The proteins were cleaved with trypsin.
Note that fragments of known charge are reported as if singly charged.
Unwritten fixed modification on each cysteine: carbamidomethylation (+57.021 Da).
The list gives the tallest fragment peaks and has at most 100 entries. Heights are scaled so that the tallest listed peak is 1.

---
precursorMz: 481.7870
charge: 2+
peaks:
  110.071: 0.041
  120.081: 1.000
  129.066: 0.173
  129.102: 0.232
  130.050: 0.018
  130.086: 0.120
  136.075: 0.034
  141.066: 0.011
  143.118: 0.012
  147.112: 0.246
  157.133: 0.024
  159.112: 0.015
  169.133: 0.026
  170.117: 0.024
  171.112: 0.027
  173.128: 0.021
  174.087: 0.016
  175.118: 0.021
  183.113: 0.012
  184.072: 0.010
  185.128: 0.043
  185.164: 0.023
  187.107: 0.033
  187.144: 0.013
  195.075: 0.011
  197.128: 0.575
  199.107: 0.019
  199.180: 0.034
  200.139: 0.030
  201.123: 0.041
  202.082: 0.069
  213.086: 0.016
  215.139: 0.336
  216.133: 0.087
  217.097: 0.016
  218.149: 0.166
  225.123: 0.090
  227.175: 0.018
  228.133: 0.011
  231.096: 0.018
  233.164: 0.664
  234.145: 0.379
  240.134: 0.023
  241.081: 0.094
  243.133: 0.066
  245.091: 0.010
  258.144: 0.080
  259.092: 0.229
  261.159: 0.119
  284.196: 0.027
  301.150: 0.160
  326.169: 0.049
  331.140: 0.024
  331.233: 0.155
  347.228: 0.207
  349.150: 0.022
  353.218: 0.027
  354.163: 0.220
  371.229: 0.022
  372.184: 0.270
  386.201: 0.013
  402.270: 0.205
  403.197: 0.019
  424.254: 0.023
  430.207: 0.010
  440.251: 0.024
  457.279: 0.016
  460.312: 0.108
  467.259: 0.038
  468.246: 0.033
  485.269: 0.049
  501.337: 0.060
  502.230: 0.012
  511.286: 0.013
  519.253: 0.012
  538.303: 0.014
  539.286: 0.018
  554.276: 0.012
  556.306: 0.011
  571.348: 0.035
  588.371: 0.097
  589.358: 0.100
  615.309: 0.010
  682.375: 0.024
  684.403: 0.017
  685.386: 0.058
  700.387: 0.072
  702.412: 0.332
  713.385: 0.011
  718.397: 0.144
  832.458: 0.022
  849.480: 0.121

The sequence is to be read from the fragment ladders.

Precursor at m/z 481.7870 and 2+, hence neutral mass 961.559 Da.

y series from the C-terminal end, starting value H2O + H+ (19.018):
y1 147.112: +128.094 = K
y2 218.149: +71.037 = A
y3 331.233: +113.084 = L/I
y4 402.270: +71.037 = A
y5 501.337: +99.067 = V
y6 588.371: +87.034 = S
y7 702.412: +114.041 = N
y8 849.480: +147.068 = F
Intact peptide (MH+) less the final y ion: 113.09 = L/I

Spectrum assigned to LFNSVALAK (calc. 961.560 Da). The mass differences alone cannot distinguish L from I.

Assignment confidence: confident, 99%
Annotated peaks: immonium F (120.081), y1-H2O (129.102), y1-NH3 (130.086), int VA-CO (143.118), y1 (147.112), int AL-CO (157.133), int SV-CO (159.112), int VA (171.112), int NS-CO (174.087), int NS-H2O (184.072), int AL (185.128), int SV (187.107), y2-H2O (200.139), y2-NH3 (201.123), int NS (202.082), y2 (218.149), a2 (233.164), int SVA-H2O (240.134), int SVA (258.144), b2 (261.159), int VAL (284.196), int NSV (301.150), int FNS-H2O (331.140), y3 (331.233), int FNS (349.150), int SVAL (371.229), int NSVA (372.184), y4 (402.270), y5 (501.337), y6-NH3 (571.348), y6 (588.371), b6-NH3 (615.309), y7-H2O (684.403), y7-NH3 (685.386), y7 (702.412), y8-NH3 (832.458), y8 (849.480)